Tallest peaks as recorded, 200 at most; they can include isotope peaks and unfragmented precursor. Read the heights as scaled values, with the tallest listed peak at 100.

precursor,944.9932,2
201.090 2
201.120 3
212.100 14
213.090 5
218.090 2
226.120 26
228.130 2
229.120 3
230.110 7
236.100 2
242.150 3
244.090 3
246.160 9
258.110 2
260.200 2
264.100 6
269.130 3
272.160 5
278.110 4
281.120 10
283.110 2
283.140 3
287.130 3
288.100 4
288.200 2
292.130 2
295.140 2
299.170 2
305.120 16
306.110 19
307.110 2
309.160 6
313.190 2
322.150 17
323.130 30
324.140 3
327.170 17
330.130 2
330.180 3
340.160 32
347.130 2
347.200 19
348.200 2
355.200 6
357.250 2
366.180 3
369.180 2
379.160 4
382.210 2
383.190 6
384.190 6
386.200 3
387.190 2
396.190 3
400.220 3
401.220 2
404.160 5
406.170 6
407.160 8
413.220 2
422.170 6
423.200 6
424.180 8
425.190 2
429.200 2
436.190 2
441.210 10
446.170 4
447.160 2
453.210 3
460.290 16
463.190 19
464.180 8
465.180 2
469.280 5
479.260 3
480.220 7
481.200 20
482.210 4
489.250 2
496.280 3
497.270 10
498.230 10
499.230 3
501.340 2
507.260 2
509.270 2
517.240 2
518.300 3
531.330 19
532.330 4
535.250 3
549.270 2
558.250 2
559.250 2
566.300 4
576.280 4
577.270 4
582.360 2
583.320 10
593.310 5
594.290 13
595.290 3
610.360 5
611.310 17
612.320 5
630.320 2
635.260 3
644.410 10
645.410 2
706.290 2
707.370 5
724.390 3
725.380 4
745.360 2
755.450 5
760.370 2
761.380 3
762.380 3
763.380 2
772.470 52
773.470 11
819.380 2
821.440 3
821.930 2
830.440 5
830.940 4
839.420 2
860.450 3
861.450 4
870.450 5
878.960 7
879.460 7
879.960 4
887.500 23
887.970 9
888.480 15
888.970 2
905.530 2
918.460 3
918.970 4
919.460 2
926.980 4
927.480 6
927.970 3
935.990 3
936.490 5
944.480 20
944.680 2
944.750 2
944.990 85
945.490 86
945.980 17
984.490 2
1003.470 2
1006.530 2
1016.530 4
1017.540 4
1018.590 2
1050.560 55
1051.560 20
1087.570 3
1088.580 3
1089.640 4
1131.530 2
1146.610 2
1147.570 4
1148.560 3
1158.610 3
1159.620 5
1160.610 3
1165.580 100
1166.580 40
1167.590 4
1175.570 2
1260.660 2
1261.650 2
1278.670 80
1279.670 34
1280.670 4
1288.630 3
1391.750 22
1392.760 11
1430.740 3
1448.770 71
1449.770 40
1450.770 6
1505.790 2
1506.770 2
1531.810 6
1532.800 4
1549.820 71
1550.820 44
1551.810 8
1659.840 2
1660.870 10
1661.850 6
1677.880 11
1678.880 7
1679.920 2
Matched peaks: 212.100 is b2 | 226.120 is int PQ | 229.120 is int ID | 242.150 is int QL | 246.160 is y2 | 272.160 is int TGL | 322.150 is b3-18 | 323.130 is b3-17 | 330.180 is y3-17 | 340.160 is b3 | 347.200 is y3 | 348.200 is y3+i | 384.190 is int PQTG | 400.220 is int QTGL | 423.200 is b4-18 | 424.180 is b4-17 | 441.210 is b4 | 460.290 is y4 | 480.220 is b5-18 | 481.200 is b5-17 | 497.270 is int PQTGL | 498.230 is b5 | 499.230 is b5+i | 531.330 is y5 | 532.330 is y5+i | 583.320 is a6 | 593.310 is b6-18 | 594.290 is b6-17 | 595.290 is b6-17+i | 610.360 is int PQTGLI | 611.310 is b6 | 644.410 is y6 | 645.410 is y6+i | 707.370 is b7-17 | 724.390 is b7 | 755.450 is y7-17 | 772.470 is y7 | 773.470 is y7+i | 830.440 is y15-18(2+) | 830.940 is y15-18(2+)+i | 839.420 is b8 | 878.960 is y16-18(2+) | 879.460 is y16-18(2+)+i | 879.960 is y16-18(2+)+2i | 887.500 is y8 | 887.970 is y16(2+) | 935.990 is precursor-18(2+) | 936.490 is precursor-17(2+) | 944.990 is precursor(2+) | 945.490 is precursor(2+)+i | 984.490 is b9-18 | 1050.560 is y9 | 1051.560 is y9+i | 1147.570 is y10-18 | 1165.580 is y10 | 1166.580 is y10+i | 1167.590 is y10+2i | 1260.660 is y11-18 | 1278.670 is y11 | 1279.670 is y11+i | 1280.670 is y11+2i | 1391.750 is y12 | 1392.760 is y12+i | 1430.740 is y13-18 | 1448.770 is y13 | 1449.770 is y13+i | 1450.770 is y13+2i | 1531.810 is y14-18 | 1549.820 is y14 | 1550.820 is y14+i | 1551.810 is y14+2i | 1659.840 is y15-18 | 1660.870 is y15-17 | 1677.880 is y15 | 1678.880 is y15+i
Proposed peptides:
  NPQTGLIDYDQLALTAR, confident
PTMs: none | Chemical formula: C82H133N23O28 | Monoisotopic mass: 1887.9690 Da | Measured neutral mass: 1887.972 Da

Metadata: The sample was obtained from Rattus norvegicus. Proteolytic enzyme: trypsin. The peptides were measured on Q Exactive HF-X.